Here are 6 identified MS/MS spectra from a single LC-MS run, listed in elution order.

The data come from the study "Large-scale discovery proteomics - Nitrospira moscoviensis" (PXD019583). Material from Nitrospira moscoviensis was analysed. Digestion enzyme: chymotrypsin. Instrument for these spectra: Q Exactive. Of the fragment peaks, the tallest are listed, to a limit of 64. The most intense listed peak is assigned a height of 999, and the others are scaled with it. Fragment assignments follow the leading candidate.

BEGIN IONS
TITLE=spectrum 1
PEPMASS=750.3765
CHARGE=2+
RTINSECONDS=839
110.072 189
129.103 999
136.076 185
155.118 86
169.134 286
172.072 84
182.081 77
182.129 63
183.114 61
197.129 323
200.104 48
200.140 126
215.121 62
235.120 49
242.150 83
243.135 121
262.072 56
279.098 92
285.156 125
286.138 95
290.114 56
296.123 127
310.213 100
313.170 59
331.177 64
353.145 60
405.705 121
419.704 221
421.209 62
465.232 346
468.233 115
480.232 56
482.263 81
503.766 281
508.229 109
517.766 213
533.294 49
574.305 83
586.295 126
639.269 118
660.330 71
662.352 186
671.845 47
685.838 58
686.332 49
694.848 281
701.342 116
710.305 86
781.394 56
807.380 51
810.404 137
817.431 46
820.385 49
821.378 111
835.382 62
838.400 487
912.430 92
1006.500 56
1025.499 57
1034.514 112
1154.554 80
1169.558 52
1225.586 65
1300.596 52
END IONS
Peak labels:
- 110.072: imm. H
- 136.076: imm. Y
- 182.081: y1
- 182.129: b2-H2O
- 183.114: b2-NH3
- 200.140: b2
- 279.098: y2-NH3
- 285.156: int. LGN
- 296.123: y2
- 310.213: int. PVL
- 313.170: b3-H2O
- 331.177: b3
- 353.145: y3
- 419.704: b8 2+
- 468.233: b9 2+
- 517.766: b10 2+
- 574.305: b11 2+
- 662.352: y6
- 686.332: y13 2+
- 701.342: b7
- 810.404: a8
- 820.385: b8-H2O
- 821.378: b8-NH3
- 838.400: b8
- 1034.514: b10
- 1169.558: y11
- 1300.596: y12
ID: KAMGGQQHPVLGNY (0.99)
Modifications: none
Formula: C65H102N20O19S
Share of listed intensity explained: 41%
Precursor neutral mass: 1498.738 Da

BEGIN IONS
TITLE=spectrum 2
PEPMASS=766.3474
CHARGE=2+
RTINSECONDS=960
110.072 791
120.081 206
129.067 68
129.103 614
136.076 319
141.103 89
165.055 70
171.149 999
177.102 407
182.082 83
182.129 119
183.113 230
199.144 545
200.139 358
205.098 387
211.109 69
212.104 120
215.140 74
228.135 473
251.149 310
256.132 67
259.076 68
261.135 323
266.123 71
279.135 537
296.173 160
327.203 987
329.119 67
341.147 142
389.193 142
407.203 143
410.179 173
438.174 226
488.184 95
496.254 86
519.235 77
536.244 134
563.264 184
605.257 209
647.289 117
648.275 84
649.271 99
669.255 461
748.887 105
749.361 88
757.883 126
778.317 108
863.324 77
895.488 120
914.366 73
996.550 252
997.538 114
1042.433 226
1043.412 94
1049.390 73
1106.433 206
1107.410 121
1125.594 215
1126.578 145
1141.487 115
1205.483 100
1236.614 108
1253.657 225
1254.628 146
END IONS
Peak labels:
- 110.072: imm. H
- 136.076: imm. Y
- 171.149: a2
- 182.082: y1
- 199.144: b2
- 228.135: int. VGA
- 327.203: b3
- 329.119: y2
- 341.147: int. PNE
- 488.184: int. PNEM(+15.99)
- 605.257: y5-CH4SO
- 669.255: y5
- 863.324: y7
- 914.366: y8-CH4SO
- 1049.390: y9
- 1106.433: y10
- 1141.487: y11-CH4SO
- 1205.483: y11
ID: VVQVGADGHPNEM(+15.99)Y (0.99)
Modifications: oxidation on M13
Formula: C65H98N18O23S
Share of listed intensity explained: 42%
Precursor neutral mass: 1530.680 Da

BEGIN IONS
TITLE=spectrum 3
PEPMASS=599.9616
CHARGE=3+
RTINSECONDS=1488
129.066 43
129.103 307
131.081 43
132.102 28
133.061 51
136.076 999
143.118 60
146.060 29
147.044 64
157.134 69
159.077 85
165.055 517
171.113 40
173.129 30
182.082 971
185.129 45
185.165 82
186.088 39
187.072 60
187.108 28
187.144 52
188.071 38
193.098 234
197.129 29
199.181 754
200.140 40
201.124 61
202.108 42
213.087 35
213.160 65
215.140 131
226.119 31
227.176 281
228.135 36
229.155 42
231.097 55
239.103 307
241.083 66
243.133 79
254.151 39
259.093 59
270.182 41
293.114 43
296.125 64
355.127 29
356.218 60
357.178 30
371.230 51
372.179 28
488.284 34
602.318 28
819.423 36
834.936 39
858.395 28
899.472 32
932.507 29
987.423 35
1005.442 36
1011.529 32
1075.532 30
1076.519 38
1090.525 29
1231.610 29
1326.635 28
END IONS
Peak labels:
- 129.066: int. AG
- 131.081: int. SA-CO
- 136.076: imm. Y
- 143.118: int. GI-CO
- 159.077: int. SA
- 171.113: int. GI
- 173.129: int. IS-CO
- 182.082: y1
- 186.088: int. AGG
- 187.072: int. EG
- 199.181: a2
- 201.124: int. IS
- 215.140: int. IE-CO
- 227.176: b2
- 228.135: int. GGI
- 231.097: int. EE-CO
- 239.103: y2
- 241.083: int. EE-H2O
- 243.133: int. IE
- 259.093: int. EE
- 296.125: y3
- 356.218: b3
- 357.178: int. EGGI
- 372.179: int. IEE
- 1231.610: b11
ID: LIEEGGIDRTM(+15.99)ISAGGY (0.90)
Modifications: oxidation on M11
Formula: C76H124N20O28S
Share of listed intensity explained: 64%
Precursor neutral mass: 1796.863 Da

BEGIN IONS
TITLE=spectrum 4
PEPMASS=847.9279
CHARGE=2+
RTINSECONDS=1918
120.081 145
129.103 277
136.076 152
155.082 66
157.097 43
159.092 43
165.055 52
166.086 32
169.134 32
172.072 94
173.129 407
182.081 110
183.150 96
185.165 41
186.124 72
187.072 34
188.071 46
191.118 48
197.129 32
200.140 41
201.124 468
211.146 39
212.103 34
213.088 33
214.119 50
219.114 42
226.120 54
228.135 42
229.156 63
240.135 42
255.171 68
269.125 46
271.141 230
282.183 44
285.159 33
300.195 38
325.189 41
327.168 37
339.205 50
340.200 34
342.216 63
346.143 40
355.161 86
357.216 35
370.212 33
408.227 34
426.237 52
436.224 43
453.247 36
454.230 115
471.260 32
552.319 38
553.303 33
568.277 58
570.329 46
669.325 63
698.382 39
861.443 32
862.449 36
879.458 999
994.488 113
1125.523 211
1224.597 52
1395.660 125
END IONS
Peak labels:
- 129.103: int. VG-CO
- 136.076: imm. Y
- 157.097: int. VG
- 172.072: int. GN
- 173.129: a2
- 182.081: y1
- 183.150: int. PI-CO
- 186.124: int. NV-CO
- 201.124: b2
- 211.146: int. PI
- 213.088: int. DP
- 214.119: int. NV
- 271.141: int. VGN
- 282.183: b3-H2O
- 300.195: b3
- 339.205: b4-H2O
- 346.143: int. VMD
- 357.216: b4
- 370.212: int. VGNV
- 453.247: b5-H2O
- 454.230: b5-NH3
- 471.260: b5
- 552.319: b6-H2O
- 553.303: b6-NH3
- 568.277: y4
- 570.329: b6
- 669.325: y5
- 698.382: int. PITRET
- 861.443: y7-H2O
- 879.458: y7
- 994.488: y8
- 1125.523: y9
- 1224.597: y10
- 1395.660: y12
ID: SLVGNVMDPITRETY (0.99)
Modifications: none
Formula: C73H119N19O25S
Share of listed intensity explained: 75%
Precursor neutral mass: 1693.841 Da

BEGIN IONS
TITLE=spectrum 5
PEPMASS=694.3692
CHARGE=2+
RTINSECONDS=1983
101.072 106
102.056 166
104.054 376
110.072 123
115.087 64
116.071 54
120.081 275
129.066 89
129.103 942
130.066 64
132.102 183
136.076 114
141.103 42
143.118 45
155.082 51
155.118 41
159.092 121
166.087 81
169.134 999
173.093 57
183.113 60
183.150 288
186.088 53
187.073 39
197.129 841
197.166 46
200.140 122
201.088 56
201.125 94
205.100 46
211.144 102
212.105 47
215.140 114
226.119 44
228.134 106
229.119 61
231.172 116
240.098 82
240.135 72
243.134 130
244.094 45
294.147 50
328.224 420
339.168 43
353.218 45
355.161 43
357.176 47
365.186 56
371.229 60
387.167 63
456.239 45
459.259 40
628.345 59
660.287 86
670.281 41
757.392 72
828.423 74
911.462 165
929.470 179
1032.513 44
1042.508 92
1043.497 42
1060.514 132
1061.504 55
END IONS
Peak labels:
- 102.056: imm. E
- 104.054: imm. M
- 132.102: y1
- 159.092: imm. W
- 231.172: y2
- 328.224: y3
- 353.218: b3-H2O
- 371.229: b3
- 387.167: int. EWA
- 456.239: b8-H2O 2+
- 459.259: y4
- 628.345: b5
- 757.392: b6
- 828.423: b7
- 911.462: b8-H2O
- 929.470: b8
- 1032.513: a9
- 1042.508: b9-H2O
- 1043.497: b9-NH3
- 1060.514: b9
ID: KIEWAEATMPVL (0.99)
Modifications: none
Formula: C64H102N14O18S
Share of listed intensity explained: 29%
Precursor neutral mass: 1386.724 Da

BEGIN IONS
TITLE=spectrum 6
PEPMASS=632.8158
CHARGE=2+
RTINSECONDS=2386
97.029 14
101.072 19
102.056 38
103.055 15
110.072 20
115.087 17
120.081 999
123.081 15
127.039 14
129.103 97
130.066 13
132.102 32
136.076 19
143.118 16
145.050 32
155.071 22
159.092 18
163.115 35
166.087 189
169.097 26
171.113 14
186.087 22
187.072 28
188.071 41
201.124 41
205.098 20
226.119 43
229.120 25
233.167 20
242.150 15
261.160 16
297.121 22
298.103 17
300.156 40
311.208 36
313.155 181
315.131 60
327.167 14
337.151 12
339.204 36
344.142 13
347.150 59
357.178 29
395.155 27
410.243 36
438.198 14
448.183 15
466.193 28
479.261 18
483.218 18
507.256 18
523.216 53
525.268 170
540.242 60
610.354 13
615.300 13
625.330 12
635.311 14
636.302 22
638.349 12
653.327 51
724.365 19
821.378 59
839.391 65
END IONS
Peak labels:
- 101.072: a1
- 102.056: imm. E
- 120.081: imm. F
- 143.118: int. GL-CO
- 166.087: y1
- 169.097: int. PA
- 171.113: int. GL
- 186.087: b2
- 187.072: int. GE
- 201.124: int. DI-CO
- 226.119: int. PAG
- 229.120: int. DI
- 233.167: int. IF-CO
- 242.150: int. AGL
- 261.160: int. IF
- 297.121: b3-H2O
- 298.103: b3-NH3
- 300.156: int. LAD
- 313.155: y2
- 315.131: b3
- 339.204: int. PAGL
- 357.178: int. GLAD
- 395.155: b4-NH3
- 410.243: int. PAGLA
- 466.193: b5-NH3
- 483.218: b5
- 523.216: b6-NH3
- 525.268: int. PAGLAD
- 540.242: b6
- 625.330: a7
- 635.311: b7-H2O
- 636.302: b7-NH3
- 653.327: b7
- 724.365: b8
- 821.378: b9-H2O
- 839.391: b9
ID: QGEPAGLADIFF (0.99)
Modifications: none
Formula: C59H85N13O18
Share of listed intensity explained: 79%
Precursor neutral mass: 1263.617 Da